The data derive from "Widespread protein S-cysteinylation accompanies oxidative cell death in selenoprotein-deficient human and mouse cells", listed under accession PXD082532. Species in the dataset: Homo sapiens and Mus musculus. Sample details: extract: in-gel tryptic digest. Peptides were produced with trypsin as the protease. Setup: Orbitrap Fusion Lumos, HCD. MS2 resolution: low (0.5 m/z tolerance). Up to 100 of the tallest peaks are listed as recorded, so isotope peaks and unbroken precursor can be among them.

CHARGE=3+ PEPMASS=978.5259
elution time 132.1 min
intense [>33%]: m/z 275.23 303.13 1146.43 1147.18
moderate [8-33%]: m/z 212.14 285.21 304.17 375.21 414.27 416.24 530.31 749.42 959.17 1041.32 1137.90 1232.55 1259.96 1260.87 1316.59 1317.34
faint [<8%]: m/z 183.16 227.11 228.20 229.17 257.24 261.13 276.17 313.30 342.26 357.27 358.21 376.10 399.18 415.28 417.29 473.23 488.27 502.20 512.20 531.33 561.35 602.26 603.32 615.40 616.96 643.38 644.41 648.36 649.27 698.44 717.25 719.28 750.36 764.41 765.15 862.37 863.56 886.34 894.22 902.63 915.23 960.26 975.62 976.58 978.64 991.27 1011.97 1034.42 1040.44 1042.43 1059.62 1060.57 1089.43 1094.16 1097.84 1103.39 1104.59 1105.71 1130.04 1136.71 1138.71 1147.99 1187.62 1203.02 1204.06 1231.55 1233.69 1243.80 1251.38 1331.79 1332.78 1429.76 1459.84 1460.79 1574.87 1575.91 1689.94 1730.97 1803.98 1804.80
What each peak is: y3 +PLK (357.27), y4 +G (414.27), y5 +F (561.35), y6 +S (648.36), y7 +T (749.42), y7++ (375.21), y9 +LL (975.62), y9++ (488.27), y10 +E (1104.59), y11 +K (1232.55), y12 +V (1331.79), y13 +Q (1459.84), y14 +D (1574.87), y15 +D (1689.94), y16 +N (1803.98), y16++ (902.63), y17++ +L (959.17), y20++ +PNY (1146.43), y23++ +GGL (1259.96), y24++ +I (1316.59), b2 +(+42.01)-LF (303.13), b3 +I (416.24), b4 +G (473.23), b5 +G (530.31), b6 +L (643.38), b2-H2O (285.21), a2 (275.23), a6 (615.40), y4 M+1 (415.28), b3 M+1 (417.29), b5 M+1 (531.33), y6 M+1 (649.27), y7 M+1 (750.36), y9 M+1 (976.58), y10 M+1 (1105.71), y11 M+1 (1233.69), y12 M+1 (1332.78), y13 M+1 (1460.79), y14 M+1 (1575.91), y16 M+1 (1804.80)
Suggested sequence: (+42.01)-LFIGGLPNYLNDDQVKELLTSFGPLK
Certainty: 85%
Alternative assignments: -
PTMs: acetylation on the N-terminus
Calculated mass: 2932.5586 Da
Precursor error: -0.9 ppm
Matched intensity: 60%
Bond coverage: 19 of 25
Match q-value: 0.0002
Neutral mass: 2932.556 Da
Residues whose order the peaks leave open: L1-F2, P7-Y9, P24-K26